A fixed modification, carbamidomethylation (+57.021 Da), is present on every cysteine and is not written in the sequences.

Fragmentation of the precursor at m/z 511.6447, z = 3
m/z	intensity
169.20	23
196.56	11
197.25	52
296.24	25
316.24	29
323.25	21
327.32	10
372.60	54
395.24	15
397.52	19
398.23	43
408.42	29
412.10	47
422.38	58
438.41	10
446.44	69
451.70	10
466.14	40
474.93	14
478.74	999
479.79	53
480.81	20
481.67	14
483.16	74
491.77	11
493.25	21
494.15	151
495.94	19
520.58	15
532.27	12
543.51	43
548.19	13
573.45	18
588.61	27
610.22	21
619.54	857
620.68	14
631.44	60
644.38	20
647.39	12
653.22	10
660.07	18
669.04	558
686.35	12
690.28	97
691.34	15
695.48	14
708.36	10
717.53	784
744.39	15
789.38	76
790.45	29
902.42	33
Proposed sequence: VPVPTHLVFPIWK (0.99)
Calculated monoisotopic mass: 1531.8915 Da; Bonds covered: 8 of 12; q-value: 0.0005; Source protein: Growth-regulating factor 11 (GRF11, Q6AWX8); Protein positions: 137-149; Measured neutral mass: 1531.912 Da
Fragment assignments:
478.74  y12³⁺
619.54  y10²⁺
717.53  y12²⁺
669.04  y11²⁺
494.15  b5
690.28  y5
789.38  y6
631.44  b6
422.38  b8²⁺
197.25  b2
543.51  y4
902.42  y7
790.45  y6 isotope
296.24  b3
169.20  a2
691.34  y5 isotope

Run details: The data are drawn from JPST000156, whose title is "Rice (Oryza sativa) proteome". Organism: Oryza sativa. Experimental condition: material: undifferentiated cultured cells; extract: tryptic digest; fraction: IEF fraction 5. Proteins were cut into peptides with trypsin. Recorded on LTQ Orbitrap. Fragment masses are of low resolution, good to about 0.5 m/z.